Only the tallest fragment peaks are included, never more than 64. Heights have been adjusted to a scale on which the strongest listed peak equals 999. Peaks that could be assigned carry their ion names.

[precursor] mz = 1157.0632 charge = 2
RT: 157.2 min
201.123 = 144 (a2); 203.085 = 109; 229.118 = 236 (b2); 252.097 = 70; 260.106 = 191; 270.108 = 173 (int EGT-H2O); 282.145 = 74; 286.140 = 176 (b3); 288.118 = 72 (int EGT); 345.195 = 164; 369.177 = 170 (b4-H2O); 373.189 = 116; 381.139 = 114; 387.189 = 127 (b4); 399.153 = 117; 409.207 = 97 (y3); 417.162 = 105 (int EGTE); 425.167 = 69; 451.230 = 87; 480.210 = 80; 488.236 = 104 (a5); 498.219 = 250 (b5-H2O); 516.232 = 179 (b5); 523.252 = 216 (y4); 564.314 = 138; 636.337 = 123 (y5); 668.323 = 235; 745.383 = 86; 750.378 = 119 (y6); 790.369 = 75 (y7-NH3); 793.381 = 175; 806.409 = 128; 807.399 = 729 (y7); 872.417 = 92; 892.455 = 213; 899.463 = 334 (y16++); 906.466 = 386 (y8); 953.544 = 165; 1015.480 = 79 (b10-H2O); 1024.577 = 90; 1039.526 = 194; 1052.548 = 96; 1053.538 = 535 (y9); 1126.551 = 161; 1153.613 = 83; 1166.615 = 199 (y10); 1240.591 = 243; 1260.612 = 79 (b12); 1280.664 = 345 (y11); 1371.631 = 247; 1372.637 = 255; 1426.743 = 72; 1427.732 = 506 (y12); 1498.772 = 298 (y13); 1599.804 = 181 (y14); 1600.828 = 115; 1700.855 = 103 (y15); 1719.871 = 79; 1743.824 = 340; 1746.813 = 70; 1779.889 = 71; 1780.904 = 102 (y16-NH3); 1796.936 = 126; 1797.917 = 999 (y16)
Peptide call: VEGTEPTTAFNLFVGNLNFN[+0.9840]K
ID confidence: 90%
Not ruled out: -
Mods: deamidation on N20; Elemental formula: C105H157N25O34; Matched intensity: 61%; Cleavages seen: 17 of 20; Protein: Nucleolin (NCL, P19338); Species: Homo sapiens; Measured neutral mass: 2312.112 Da; Residues whose order the peaks leave open: V1-E2, F19-K21

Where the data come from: Organism of origin: Homo sapiens. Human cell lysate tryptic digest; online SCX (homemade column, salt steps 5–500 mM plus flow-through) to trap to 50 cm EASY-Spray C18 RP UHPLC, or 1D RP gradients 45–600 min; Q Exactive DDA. Experimental condition: run type: fraction series; material: cell lysate tryptic digest; method: 2D SCX-RP UHPLC-MS/MS, long gradients; fraction: SCX 20 mM salt step. Digest: trypsin. The experiment used HCD for fragmentation.